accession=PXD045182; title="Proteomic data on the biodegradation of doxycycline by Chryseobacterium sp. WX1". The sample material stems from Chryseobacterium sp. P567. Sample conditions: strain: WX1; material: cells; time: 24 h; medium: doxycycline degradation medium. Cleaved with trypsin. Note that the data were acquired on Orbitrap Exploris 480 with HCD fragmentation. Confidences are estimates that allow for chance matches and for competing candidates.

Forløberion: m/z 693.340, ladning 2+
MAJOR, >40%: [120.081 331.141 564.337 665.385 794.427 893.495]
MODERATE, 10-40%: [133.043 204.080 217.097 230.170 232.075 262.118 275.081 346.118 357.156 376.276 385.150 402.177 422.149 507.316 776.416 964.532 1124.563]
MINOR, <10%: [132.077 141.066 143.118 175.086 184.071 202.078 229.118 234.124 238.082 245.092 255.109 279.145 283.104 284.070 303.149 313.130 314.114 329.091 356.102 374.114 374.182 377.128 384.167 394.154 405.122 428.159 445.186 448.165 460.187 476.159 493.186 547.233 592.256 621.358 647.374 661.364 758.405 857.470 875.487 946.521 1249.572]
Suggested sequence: FNC(cam)AVETGMK(tmt) [99%]
Modifications: carbamidomethylation on C3 and a TMT 6/10/11-plex tag on K10
Formula: C56[13C]4H97N14[15N]O18S2
Order not shown by the fragments: F1-N2
Explained peaks: 120.081 (imm. F) | 133.043 (imm. C(cam)) | 204.080 (internal-C(cam)A-CO) | 229.118 (internal-VE) | 230.170 (intact tag) | 232.075 (internal-C(cam)A) | 234.124 (a2) | 245.092 (b2-NH3) | 262.118 (b2) | 275.081 (internal-NC(cam)) | 331.141 (internal-C(cam)AV) | 346.118 (internal-NC(cam)A) | 376.276 (y1) | 394.154 (a3) | 405.122 (b3-NH3) | 422.149 (b3) | 445.186 (internal-NC(cam)AV) | 460.187 (internal-C(cam)AVE) | 476.159 (b4-NH3) | 493.186 (b4) | 507.316 (y2) | 564.337 (y3) | 592.256 (b5) | 647.374 (y4-H2O) | 665.385 (y4) | 776.416 (y5-H2O) | 794.427 (y5) | 875.487 (y6-H2O) | 893.495 (y6) | 946.521 (y7-H2O) | 964.532 (y7) | 1124.563 (y8)